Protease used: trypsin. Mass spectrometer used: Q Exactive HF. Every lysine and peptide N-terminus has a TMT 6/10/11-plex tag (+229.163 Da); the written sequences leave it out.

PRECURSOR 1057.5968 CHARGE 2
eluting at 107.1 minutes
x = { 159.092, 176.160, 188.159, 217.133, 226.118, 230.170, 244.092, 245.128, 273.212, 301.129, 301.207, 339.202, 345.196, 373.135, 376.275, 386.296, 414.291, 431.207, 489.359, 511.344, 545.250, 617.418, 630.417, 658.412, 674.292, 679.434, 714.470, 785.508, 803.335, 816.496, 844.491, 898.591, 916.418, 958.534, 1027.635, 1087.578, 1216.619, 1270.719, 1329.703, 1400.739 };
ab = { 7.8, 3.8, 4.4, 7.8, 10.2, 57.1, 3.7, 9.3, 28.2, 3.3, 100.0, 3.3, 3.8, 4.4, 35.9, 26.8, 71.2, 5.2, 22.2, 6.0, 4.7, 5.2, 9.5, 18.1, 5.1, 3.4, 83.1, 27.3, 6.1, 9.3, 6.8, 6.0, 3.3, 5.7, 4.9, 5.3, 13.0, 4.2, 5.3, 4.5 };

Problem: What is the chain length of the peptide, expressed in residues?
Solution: Its length is 14 residues.

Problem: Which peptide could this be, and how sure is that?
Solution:
- ALPFWNEEIAPQIK [0.99]

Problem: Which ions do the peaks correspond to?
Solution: y1 = 376.28, y2 = 489.36, y3 = 617.42, y4 = 714.47, y5 = 785.51, y6 = 898.59, y7 = 1027.64, y9 = 1270.72, b1 = 301.21, b2 = 414.29, b3 = 511.34, b4 = 658.41, b5 = 844.49, b6 = 958.53, b7 = 1087.58, b8 = 1216.62, b9 = 1329.70, b10 = 1400.74, a1 = 273.21, a2 = 386.30, a4 = 630.42, a5 = 816.50, internal PF-CO = 217.13, internal PQ = 226.12, internal NE = 244.09, internal PF = 245.13, internal WN = 301.13, internal PQI = 339.20, internal NEE = 373.14, internal PFW = 431.21, internal PFWN = 545.25, internal PFWNE = 674.29, internal PFWNEE = 803.34, imm W = 159.09, intact tag = 230.17

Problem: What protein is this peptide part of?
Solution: Phosphoglycerate mutase (PGAM2, A0A9L0TKB5), residues 163 to 176.